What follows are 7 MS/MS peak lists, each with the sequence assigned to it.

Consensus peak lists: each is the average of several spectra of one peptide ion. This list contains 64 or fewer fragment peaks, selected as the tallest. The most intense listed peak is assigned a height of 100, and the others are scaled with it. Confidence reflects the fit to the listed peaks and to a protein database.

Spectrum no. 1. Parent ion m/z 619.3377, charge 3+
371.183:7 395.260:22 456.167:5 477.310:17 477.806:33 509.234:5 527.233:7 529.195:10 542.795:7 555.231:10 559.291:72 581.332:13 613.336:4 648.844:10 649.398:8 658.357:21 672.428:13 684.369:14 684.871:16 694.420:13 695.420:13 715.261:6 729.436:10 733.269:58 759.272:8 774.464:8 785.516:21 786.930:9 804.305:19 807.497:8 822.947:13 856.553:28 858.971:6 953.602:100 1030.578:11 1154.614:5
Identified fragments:
- 672.428: y5
- 785.516: y6
- 856.553: y7
- 953.602: y8
- 477.310: y8++
- 733.269: b7
- 804.305: b8
- 529.195: b5-H2O
- 715.261: b7-H2O
- 395.260: int. PALL
- 581.332: int. PALLW
- 694.420: int. PALLWL
Best candidate: AC[+57.0215]VESADAVPALLWLLK
How sure: 0.90

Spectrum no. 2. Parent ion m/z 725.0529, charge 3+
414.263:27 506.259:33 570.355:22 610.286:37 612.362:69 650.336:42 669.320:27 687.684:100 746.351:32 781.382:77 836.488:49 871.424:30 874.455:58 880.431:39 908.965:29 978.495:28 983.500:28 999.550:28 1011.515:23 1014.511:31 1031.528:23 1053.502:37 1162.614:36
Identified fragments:
- 414.263: y4
- 612.362: y6
- 874.455: y8
- 1011.515: y9
- 506.259: y9++
- 669.320: y11++
- 836.488: b8
- 999.550: b9
- 1162.614: b10
- 650.336: b11++
- 781.382: b13++
- 880.431: b15++
- 978.495: b17++
- 871.424: b15-H2O++
Best candidate: AIRPILGDYYHFDPTPVAK
How sure: 0.90

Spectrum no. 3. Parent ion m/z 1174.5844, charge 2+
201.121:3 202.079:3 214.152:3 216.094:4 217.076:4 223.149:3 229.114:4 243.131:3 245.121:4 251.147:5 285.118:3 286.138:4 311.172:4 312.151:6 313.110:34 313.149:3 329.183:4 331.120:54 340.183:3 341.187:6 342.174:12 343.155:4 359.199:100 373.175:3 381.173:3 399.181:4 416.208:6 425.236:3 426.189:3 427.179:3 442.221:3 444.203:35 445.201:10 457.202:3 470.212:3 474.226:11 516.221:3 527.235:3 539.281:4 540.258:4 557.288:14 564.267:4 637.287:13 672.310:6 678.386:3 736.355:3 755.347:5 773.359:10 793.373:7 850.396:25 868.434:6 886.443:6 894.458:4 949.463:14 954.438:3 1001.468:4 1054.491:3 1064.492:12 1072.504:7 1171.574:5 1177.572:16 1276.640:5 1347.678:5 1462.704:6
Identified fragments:
- 359.199: y3
- 474.226: y4
- 637.287: y5
- 736.355: y6
- 793.373: y7
- 850.396: y8
- 949.463: y9
- 1064.492: y10
- 1177.572: y11
- 1276.640: y12
- 1347.678: y13
- 1462.704: y14
- 331.120: b3
- 444.203: b4
- 557.288: b5
- 672.310: b6
- 773.359: b7
- 886.443: b8
- 1001.468: b9
- 1072.504: b10
- 1171.574: b11
- 245.121: y2-NH3
- 341.187: y3-H2O
- 342.174: y3-NH3
- 457.202: y4-NH3
- 313.110: b3-H2O
- 427.179: b4-NH3
- 539.281: b5-H2O
- 540.258: b5-NH3
- 755.347: b7-H2O
- 868.434: b8-H2O
- 1054.491: b10-H2O
- 416.208: a4
- 201.121: int. LD-CO
- 216.094: int. SQ
- 217.076: int. DT
- 229.114: int. LD
- 286.138: int. DAV
- 311.172: int. SQI-H2O
- 329.183: int. SQI
- 445.201: b4 iso1
Best candidate: DSQILDTLDAVLDVGGVYDPSR
How sure: 0.99

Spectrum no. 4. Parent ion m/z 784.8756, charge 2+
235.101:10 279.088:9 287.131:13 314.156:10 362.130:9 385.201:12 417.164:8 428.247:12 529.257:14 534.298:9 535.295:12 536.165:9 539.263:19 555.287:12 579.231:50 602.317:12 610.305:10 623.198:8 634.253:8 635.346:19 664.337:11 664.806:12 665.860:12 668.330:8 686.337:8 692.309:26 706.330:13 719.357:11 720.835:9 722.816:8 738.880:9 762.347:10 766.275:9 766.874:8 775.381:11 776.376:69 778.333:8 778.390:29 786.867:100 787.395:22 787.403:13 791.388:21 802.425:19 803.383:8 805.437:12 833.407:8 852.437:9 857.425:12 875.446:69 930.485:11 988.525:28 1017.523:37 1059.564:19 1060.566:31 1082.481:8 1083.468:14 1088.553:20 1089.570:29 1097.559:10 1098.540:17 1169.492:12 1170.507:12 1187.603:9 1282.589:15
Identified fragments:
- 539.263: y4
- 610.305: y5
- 852.437: y7
- 1082.481: y9
- 1169.492: y10
- 1282.589: y11
- 287.131: b3
- 776.376: p-NH3++
- 1170.507: y10 iso1
Best candidate: ASQLSDDLEAYQTK
How sure: 0.90

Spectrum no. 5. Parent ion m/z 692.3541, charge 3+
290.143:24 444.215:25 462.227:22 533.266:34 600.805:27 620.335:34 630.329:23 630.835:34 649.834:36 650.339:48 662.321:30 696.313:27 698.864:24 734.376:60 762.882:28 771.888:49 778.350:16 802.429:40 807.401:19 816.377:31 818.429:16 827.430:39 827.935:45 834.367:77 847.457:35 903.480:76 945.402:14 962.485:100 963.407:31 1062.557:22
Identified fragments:
- 620.335: y5
- 734.376: y6
- 847.457: y7
- 962.485: y8
- 771.888: y14++
- 807.401: y15++
- 290.143: b3
- 462.227: b5
- 533.266: b6
- 816.377: b9
- 762.882: y14-H2O++
- 444.215: b5-H2O
Best candidate: AAFATAPADPTVDLNMQLTK
How sure: 0.90

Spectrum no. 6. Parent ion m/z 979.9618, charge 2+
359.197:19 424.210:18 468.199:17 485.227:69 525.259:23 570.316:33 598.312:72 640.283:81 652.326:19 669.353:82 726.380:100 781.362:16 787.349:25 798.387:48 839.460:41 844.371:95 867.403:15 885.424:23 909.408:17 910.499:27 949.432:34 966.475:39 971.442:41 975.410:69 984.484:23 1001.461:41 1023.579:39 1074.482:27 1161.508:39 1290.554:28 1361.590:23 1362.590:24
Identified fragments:
- 424.210: y3
- 525.259: y4
- 640.283: y5
- 787.349: y6
- 844.371: y7
- 975.410: y8
- 1074.482: y9
- 1161.508: y10
- 1290.554: y11
- 1361.590: y12
- 485.227: b5
- 598.312: b6
- 669.353: b7
- 798.387: b8
- 885.424: b9
- 984.484: b10
- 468.199: b5-NH3
- 652.326: b7-NH3
- 781.362: b8-NH3
- 867.403: b9-H2O
- 966.475: b10-H2O
- 570.316: a6
- 971.442: p-NH3++
- 1362.590: y12 iso1
Best candidate: AAINDIAESVMGFN[+0.9840]TNYK
How sure: 0.95

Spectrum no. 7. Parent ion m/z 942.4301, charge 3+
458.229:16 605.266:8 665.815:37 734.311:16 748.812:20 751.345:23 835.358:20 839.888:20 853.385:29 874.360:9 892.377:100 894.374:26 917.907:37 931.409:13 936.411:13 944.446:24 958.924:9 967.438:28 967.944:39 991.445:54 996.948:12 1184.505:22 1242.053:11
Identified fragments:
- 605.266: y5
- 734.311: y6
- 835.358: y7
- 892.377: y8
- 991.445: y9
- 665.815: y12++
- 751.345: y15++
- 1184.505: y22++
- 853.385: b16++
- 917.907: b17++
- 967.438: b18++
- 874.360: y8-H2O
- 958.924: b18-NH3++
- 936.411: p-H2O+++
- 967.944: b18++ iso1
Best candidate: AC[+57.0215]LLSYNHMSFGGGPLEVGTEEEAEK
How sure: 0.90

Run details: In terms of species, the sample is from Zea mays. Fragmented by CID.